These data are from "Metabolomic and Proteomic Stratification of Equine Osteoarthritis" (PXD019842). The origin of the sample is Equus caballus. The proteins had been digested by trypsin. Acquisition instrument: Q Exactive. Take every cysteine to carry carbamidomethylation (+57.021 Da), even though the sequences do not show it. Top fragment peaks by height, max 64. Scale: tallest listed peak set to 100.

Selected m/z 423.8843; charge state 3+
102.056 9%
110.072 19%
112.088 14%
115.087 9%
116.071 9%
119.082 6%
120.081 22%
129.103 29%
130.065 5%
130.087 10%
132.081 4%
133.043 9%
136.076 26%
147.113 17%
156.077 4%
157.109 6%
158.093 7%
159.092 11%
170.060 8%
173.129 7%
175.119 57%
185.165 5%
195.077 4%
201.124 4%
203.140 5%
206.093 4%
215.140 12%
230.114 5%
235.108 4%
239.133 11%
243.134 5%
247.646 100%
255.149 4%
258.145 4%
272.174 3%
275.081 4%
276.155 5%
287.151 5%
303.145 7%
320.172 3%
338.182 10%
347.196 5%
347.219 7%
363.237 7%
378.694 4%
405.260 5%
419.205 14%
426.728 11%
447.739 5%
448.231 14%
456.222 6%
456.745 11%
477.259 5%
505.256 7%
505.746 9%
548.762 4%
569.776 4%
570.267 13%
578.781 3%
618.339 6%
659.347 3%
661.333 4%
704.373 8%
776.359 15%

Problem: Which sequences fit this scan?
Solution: LEDFRDYRR [0.98]

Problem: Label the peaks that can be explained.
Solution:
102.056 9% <immonium E>
110.072 19% <n/a>
112.088 14% <immonium R-NH3>
115.087 9% <n/a>
116.071 9% <n/a>
119.082 6% <n/a>
120.081 22% <immonium F>
129.103 29% <n/a>
130.065 5% <n/a>
130.087 10% <n/a>
132.081 4% <n/a>
133.043 9% <n/a>
136.076 26% <immonium Y>
147.113 17% <n/a>
156.077 4% <n/a>
157.109 6% <y1-H2O>
158.093 7% <y1-NH3>
159.092 11% <n/a>
170.060 8% <n/a>
173.129 7% <n/a>
175.119 57% <y1>
185.165 5% <n/a>
195.077 4% <n/a>
201.124 4% <n/a>
203.140 5% <n/a>
206.093 4% <n/a>
215.140 12% <a2>
230.114 5% <n/a>
235.108 4% <n/a>
239.133 11% <y3-NH3^2+>
243.134 5% <b2>
247.646 100% <y3^2+>
255.149 4% <n/a>
258.145 4% <n/a>
272.174 3% <n/a>
275.081 4% <n/a>
276.155 5% <n/a>
287.151 5% <n/a>
303.145 7% <n/a>
320.172 3% <int. YR>
338.182 10% <n/a>
347.196 5% <n/a>
347.219 7% <n/a>
363.237 7% <n/a>
378.694 4% <n/a>
405.260 5% <n/a>
419.205 14% <int. DFR>
426.728 11% <n/a>
447.739 5% <y6-H2O^2+>
448.231 14% <y6-NH3^2+>
456.222 6% <n/a>
456.745 11% <y6^2+>
477.259 5% <y3-NH3>
505.256 7% <y7-H2O^2+>
505.746 9% <y7-NH3^2+>
548.762 4% <n/a>
569.776 4% <y8-H2O^2+>
570.267 13% <y8-NH3^2+>
578.781 3% <y8^2+>
618.339 6% <n/a>
659.347 3% <n/a>
661.333 4% <b5>
704.373 8% <n/a>
776.359 15% <b6>

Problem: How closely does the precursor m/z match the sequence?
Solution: Error in ppm: +3.8 (calculated m/z 423.8827).

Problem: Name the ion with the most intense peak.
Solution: m/z 247.646, ion y3^2+, the last 3 residues (YRR), charge 2+.